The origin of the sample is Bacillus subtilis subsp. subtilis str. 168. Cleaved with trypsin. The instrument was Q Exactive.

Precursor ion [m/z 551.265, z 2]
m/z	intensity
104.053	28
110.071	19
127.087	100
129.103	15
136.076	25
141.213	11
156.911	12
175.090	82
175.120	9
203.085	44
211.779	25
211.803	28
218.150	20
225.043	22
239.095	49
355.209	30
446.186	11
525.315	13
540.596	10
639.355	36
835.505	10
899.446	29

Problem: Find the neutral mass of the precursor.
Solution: With 1.00728 as the proton mass, (m/z − 1.00728) × 2 = 1100.515 Da.

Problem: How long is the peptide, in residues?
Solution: Peptide length = 10 residues.

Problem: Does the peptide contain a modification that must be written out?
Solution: No modifications to list.

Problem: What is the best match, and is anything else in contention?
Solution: AMMENAVHAK
How sure: 0.99
Alternatives: n/a

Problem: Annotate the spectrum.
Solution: {"104.05": "imm(M)", "110.07": "imm(H)", "129.10": "y1-H2O", "175.09": "a2", "203.09": "b2", "218.15": "y2", "355.21": "y3", "525.32": "y5", "639.36": "y6", "899.45": "y8"}

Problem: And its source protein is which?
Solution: Ribonucleoside-diphosphate reductase subunit beta (nrdF, P50621), residues 94 to 103; the same sequence is also encoded elsewhere (other genes: 2).

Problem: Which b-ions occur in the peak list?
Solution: b2.

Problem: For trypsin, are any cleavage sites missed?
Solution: Count: 0.

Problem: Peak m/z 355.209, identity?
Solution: The ion y3 gives the peak at m/z 355.209; it corresponds to the last 3 residues (HAK), charge 1+.